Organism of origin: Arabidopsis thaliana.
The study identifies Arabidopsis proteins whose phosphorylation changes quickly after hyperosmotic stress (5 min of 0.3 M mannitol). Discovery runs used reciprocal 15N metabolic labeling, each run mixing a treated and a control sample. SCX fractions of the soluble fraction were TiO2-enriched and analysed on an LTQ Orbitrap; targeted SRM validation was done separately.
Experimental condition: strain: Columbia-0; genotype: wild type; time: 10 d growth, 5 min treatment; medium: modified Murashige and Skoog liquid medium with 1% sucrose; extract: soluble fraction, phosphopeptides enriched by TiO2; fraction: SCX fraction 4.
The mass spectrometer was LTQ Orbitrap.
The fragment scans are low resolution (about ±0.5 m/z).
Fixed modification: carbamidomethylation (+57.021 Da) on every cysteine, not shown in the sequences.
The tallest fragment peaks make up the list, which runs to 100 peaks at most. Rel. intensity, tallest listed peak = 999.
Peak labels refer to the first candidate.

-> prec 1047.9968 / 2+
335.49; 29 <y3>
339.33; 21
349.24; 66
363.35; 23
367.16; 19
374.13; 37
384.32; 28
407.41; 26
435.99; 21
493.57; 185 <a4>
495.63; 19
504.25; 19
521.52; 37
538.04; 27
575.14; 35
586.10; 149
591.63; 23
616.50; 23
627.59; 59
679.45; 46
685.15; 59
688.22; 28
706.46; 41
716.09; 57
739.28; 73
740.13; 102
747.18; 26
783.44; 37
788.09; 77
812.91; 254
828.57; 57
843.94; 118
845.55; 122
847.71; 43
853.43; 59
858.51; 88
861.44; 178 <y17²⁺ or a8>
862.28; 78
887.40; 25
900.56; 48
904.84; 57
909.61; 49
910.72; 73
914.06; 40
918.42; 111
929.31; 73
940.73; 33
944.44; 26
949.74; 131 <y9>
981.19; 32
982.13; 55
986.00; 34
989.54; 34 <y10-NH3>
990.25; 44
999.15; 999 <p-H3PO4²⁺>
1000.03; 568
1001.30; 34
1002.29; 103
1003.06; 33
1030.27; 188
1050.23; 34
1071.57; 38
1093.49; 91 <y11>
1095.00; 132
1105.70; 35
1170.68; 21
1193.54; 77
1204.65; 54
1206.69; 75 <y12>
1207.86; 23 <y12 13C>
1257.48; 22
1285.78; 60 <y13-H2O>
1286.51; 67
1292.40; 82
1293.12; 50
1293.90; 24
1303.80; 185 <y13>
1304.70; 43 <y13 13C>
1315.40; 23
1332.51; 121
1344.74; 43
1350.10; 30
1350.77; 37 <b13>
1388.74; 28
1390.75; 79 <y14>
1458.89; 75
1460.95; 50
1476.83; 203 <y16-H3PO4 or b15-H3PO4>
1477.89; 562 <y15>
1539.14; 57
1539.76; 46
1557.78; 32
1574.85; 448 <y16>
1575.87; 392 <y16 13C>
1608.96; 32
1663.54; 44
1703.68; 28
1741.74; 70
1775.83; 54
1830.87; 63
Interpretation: LFLFPSSPISGGFGS(+79.97)EGSTK, 0.50; LFLFPSSPISGGFGSEGS(+79.97)TK, 0.35; LFLFPSSPISGGFGSEGST(+79.97)K, 0.10
The site of the modification is ambiguous.
Observed mass: 2093.979 Da